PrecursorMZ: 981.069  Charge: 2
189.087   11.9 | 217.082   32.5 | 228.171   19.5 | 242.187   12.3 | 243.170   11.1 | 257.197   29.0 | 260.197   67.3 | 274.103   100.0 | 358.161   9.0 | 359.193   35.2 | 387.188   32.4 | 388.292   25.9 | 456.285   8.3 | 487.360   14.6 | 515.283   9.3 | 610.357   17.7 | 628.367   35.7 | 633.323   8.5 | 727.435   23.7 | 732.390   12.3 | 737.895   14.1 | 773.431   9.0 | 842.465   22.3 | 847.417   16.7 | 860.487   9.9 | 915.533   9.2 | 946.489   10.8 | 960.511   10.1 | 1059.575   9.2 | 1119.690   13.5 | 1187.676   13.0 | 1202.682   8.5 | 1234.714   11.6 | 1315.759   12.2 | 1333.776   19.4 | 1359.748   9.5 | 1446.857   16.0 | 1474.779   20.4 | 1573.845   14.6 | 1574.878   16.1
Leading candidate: SEGLKLVDKFLEDVKKL (prob. 99%)
Modifications: none
Molecular formula: C90H153N21O27
Theoretical neutral mass: 1960.1245 Da
Matched intensity: 81%
Cleavages seen: 11 of 16
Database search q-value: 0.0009
Source protein: Alpha-1-antitrypsin (SERPINA1, P01009)
Species: Homo sapiens
Precursor neutral mass: 1960.123 Da
Order not shown by the fragments: S1-E2, K9-E12, K16-L17
Marked peaks:
mz,ion
274.10,b3
260.20,y2
628.37,b6
359.19,a4
217.08,b2
387.19,b4
257.20,internal KK
388.29,y3
727.44,b7
842.47,b8
1474.78,b13
228.17,internal VK
1333.78,y11
610.36,b6-H2O
1446.86,y12
487.36,y4
1573.85,b14
737.90,b13^2
242.19,y2-H2O
1315.76,y11-H2O
189.09,a2
1234.71,y10
243.17,y2-NH3
1359.75,b12
515.28,b5
358.16,internal LED
456.29,internal KLVD

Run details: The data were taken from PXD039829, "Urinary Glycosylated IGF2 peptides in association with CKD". The sample is from Homo sapiens. Conditions of this sample: material: urine; method: CE-MS/MS, Orbitrap Velos, positive mode, HCD. Protease treatment was omitted before the peptides were measured.